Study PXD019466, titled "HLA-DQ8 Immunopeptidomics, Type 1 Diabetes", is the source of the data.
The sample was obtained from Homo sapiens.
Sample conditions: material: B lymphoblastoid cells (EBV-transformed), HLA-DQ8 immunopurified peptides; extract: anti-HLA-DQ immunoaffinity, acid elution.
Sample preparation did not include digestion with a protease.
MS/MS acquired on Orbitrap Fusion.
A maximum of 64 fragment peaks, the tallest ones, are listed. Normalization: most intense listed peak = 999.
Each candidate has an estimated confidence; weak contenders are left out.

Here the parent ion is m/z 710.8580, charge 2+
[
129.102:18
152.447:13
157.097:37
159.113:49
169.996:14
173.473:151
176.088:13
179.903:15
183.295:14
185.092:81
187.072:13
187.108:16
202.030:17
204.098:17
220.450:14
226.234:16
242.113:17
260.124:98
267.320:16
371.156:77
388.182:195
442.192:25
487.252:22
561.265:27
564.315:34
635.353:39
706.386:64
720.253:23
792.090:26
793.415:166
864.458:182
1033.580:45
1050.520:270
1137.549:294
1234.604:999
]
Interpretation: SVPSGEASAAFERL (0.99)
Modified residues: none; Calculated monoisotopic mass: 1419.6994 Da; Mass error: +1.4 ppm; Matched intensity: 76%; Bonds covered: 8 of 13; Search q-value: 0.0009
Assignments: y4 at 564.315, y5 at 635.353, y6 at 706.386, y7 at 793.415, y8 at 864.458, y10 at 1050.520, y11 at 1137.549, y12 at 1234.604, b2 at 187.108, a2 at 159.113, internal-PS-CO at 157.097, internal-PS at 185.092, internal-GE at 187.072, internal-PSG at 242.113, internal-PSGE at 371.156, internal-PSGEA at 442.192